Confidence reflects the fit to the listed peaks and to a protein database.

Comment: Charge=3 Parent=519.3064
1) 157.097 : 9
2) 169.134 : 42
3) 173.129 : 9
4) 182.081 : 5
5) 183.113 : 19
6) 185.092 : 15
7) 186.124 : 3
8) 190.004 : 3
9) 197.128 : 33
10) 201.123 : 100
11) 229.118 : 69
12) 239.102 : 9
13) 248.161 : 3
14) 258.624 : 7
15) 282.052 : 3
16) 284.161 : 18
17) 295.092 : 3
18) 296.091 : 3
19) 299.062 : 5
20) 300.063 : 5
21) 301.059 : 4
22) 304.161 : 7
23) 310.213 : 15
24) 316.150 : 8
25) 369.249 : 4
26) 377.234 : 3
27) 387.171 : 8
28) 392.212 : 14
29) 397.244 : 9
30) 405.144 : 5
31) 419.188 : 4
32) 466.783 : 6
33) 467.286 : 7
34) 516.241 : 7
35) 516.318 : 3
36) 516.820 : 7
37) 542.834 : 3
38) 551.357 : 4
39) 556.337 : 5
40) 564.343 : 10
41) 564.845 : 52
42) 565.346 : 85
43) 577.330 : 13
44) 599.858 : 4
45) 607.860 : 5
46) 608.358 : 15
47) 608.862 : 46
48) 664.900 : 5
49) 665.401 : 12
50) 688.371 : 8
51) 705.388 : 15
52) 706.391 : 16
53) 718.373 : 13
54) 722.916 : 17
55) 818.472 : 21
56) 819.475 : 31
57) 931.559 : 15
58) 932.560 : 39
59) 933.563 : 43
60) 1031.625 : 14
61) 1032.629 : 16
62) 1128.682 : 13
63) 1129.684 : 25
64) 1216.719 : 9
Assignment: IDISPVLLQK[+57.0215]GSTK, probability 0.75
Precursor neutral mass: 1554.897 Da
Explained peaks:
1) 157.097 : 9 <?>
2) 169.134 : 42 <?>
3) 173.129 : 9 <?>
4) 182.081 : 5 <?>
5) 183.113 : 19 <?>
6) 185.092 : 15 <?>
7) 186.124 : 3 <?>
8) 190.004 : 3 <?>
9) 197.128 : 33 <?>
10) 201.123 : 100 <a2>
11) 229.118 : 69 <b2>
12) 239.102 : 9 <?>
13) 248.161 : 3 <y2>
14) 258.624 : 7 <?>
15) 282.052 : 3 <?>
16) 284.161 : 18 <internal SPV>
17) 295.092 : 3 <?>
18) 296.091 : 3 <?>
19) 299.062 : 5 <?>
20) 300.063 : 5 <?>
21) 301.059 : 4 <?>
22) 304.161 : 7 <?>
23) 310.213 : 15 <internal PVL>
24) 316.150 : 8 <internal DIS>
25) 369.249 : 4 <?>
26) 377.234 : 3 <?>
27) 387.171 : 8 <?>
28) 392.212 : 14 <y4>
29) 397.244 : 9 <internal ISPV>
30) 405.144 : 5 <?>
31) 419.188 : 4 <?>
32) 466.783 : 6 <?>
33) 467.286 : 7 <?>
34) 516.241 : 7 <?>
35) 516.318 : 3 <?>
36) 516.820 : 7 <?>
37) 542.834 : 3 <?>
38) 551.357 : 4 <internal PVLLQ>
39) 556.337 : 5 <?>
40) 564.343 : 10 <y10++>
41) 564.845 : 52 <?>
42) 565.346 : 85 <?>
43) 577.330 : 13 <y5>
44) 599.858 : 4 <?>
45) 607.860 : 5 <y11++>
46) 608.358 : 15 <?>
47) 608.862 : 46 <?>
48) 664.900 : 5 <?>
49) 665.401 : 12 <?>
50) 688.371 : 8 <?>
51) 705.388 : 15 <y6>
52) 706.391 : 16 <?>
53) 718.373 : 13 <?>
54) 722.916 : 17 <?>
55) 818.472 : 21 <y7>
56) 819.475 : 31 <?>
57) 931.559 : 15 <y8>
58) 932.560 : 39 <?>
59) 933.563 : 43 <?>
60) 1031.625 : 14 <?>
61) 1032.629 : 16 <?>
62) 1128.682 : 13 <?>
63) 1129.684 : 25 <?>
64) 1216.719 : 9 <?>

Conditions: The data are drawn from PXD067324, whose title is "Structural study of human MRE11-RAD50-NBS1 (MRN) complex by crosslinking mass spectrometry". The biological material was derived from Homo sapiens. Recorded for this sample: material: purified recombinant MRN complex with ATM and DNA; strain: Expi293F (expression host); treatment: BS3 crosslinking with 80 bp dsDNA, ATP and ATM; extract: in-gel trypsin digest. The peptides come from proteins digested with trypsin. The spectra were recorded on Orbitrap Exploris 480. Note that fragments of known charge are reported as if singly charged.